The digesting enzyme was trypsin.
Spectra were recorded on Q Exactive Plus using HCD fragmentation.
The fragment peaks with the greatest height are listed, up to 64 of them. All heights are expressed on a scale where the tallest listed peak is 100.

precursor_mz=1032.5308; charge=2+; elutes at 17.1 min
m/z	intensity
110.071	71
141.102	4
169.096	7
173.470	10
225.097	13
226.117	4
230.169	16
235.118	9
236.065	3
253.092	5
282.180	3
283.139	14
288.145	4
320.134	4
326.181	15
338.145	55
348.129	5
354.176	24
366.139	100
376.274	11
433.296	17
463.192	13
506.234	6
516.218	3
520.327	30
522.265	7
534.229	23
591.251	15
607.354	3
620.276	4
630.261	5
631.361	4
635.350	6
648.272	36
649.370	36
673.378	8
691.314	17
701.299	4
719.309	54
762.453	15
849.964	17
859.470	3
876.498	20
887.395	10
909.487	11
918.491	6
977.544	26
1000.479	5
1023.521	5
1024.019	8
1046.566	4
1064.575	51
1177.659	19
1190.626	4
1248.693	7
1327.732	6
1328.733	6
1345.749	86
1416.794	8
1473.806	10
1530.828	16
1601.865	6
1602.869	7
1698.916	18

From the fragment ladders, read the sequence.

Precursor m/z 1032.5308 at 2+ works out to 2063.047 Da neutral mass.

y ladder (C-terminus first), start = water + proton (19.018):
y1 376.274: +357.256 = K(+229.16)
y2 433.296: +57.022 = G
y3 520.327: +87.031 = S
y4 649.370: +129.043 = E
y5 762.453: +113.083 = L/I
y6 876.498: +114.045 = N
y7 977.544: +101.046 = T
y8 1064.575: +87.031 = S
y9 1177.659: +113.084 = L/I
y10 1248.693: +71.034 = A
y11 1345.749: +97.056 = P
y12 1416.794: +71.045 = A
y13 1473.806: +57.012 = G
y14 1530.828: +57.022 = G
y15 1601.865: +71.037 = A
y16 1698.916: +97.051 = P
Whole peptide (MH+) minus the last y ion: 365.14 = a stretch that the mass alone does not identify

b fragments, read from the N-terminus, starting with one proton (1.007):
b? 366.139: +365.132 = a stretch that the mass alone does not identify
b? 463.192: +97.053 = P
b? 534.229: +71.037 = A
b? 591.251: +57.022 = G
b? 648.272: +57.021 = G
b? 719.309: +71.037 = A
b? 887.395: +168.086 = perhaps A + P (order unknown)
b? 1000.479: +113.084 = L/I

That gives [365.132 Da]PAGGAPALSTNLESGK(+229.16); these steps do not settle the rest. Each L may be isoleucine.

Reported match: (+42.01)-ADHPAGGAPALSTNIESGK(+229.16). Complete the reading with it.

(+42.01)-ADH accounts for the 365.132 gap (calc. 365.134).
Whole peptide: calculated 2063.049 Da, measured 2063.047.

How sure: 99%
Annotated peaks:
110.071	imm(H)
141.102	int(PA-CO)
169.096	int(PA)
225.097	int(DH-CO)
226.117	int(PAG)
230.169	tag ion
235.118	int(HP)
253.092	int(DH)
282.180	int(PAL)
283.139	int(PAGG)
338.145	a3
348.129	b3-H2O
354.176	int(PAGGA)
366.139	b3
376.274	y1
433.296	y2
463.192	b4
506.234	a5
516.218	b5-H2O
520.327	y3
534.229	b5
591.251	b6
620.276	a7
630.261	b7-H2O
631.361	y4-H2O
648.272	b7
649.370	y4
673.378	y11++
691.314	a8
701.299	b8-H2O
719.309	b8
762.453	y5
849.964	y16++
859.470	y6-NH3
876.498	y6
887.395	b10
909.487	y17-H2O++
918.491	y17++
977.544	y7
1000.479	b11
1023.521	prec-H2O++
1024.019	prec-NH3++
1046.566	y8-H2O
1064.575	y8
1177.659	y9
1248.693	y10
1327.732	y11-H2O
1328.733	y11-NH3
1345.749	y11
1416.794	y12
1473.806	y13
1530.828	y14
1601.865	y15
1602.869	y15 iso1
1698.916	y16